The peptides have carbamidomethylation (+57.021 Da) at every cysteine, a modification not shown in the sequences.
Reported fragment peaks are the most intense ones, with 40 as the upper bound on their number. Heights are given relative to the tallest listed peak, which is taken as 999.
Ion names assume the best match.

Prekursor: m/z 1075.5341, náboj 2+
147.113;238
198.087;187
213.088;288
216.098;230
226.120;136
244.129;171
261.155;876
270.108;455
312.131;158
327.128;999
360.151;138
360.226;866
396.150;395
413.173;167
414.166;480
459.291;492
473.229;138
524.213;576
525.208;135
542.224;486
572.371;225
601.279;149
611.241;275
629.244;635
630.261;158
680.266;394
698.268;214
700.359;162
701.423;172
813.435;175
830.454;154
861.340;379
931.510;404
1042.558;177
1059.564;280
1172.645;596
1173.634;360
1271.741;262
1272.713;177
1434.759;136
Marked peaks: 147.113 [y1] | 198.087 [int. SQ-H2O] | 213.088 [b2] | 216.098 [int. SQ] | 244.129 [y2-NH3] | 261.155 [y2] | 270.108 [b3] | 327.128 [b4] | 360.151 [int. GSQS] | 360.226 [y3] | 396.150 [b5-H2O] | 414.166 [b5] | 459.291 [y4] | 524.213 [b6-H2O] | 542.224 [b6] | 572.371 [y5] | 611.241 [b7-H2O] | 629.244 [b7] | 698.268 [b8-H2O] | 701.423 [y6] | 813.435 [y7-NH3] | 830.454 [y7] | 861.340 [b9-H2O] | 931.510 [y8] | 1042.558 [y9-NH3] | 1059.564 [y9] | 1172.645 [y10] | 1271.741 [y11] | 1434.759 [y12]
ID: TQ[Ammonia-loss]GGSQSSYVLQTEELVVNK (70%)
Measured neutral mass: 2149.054 Da

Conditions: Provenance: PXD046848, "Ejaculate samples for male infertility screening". Organism(s): Homo sapiens. The study compares the proteome of whole ejaculate with the proteomes of seminal plasma and spermatozoa separated from the same ejaculate. The aim is to judge whether ejaculate can serve as a simple specimen for protein markers of male fertility. Semen came from three healthy normozoospermic fertile donors; each fraction was measured by label-free shotgun proteomics with technical replicate injections. Proteolysis was carried out with trypsin. What were the spectra measured on? Q Exactive HF.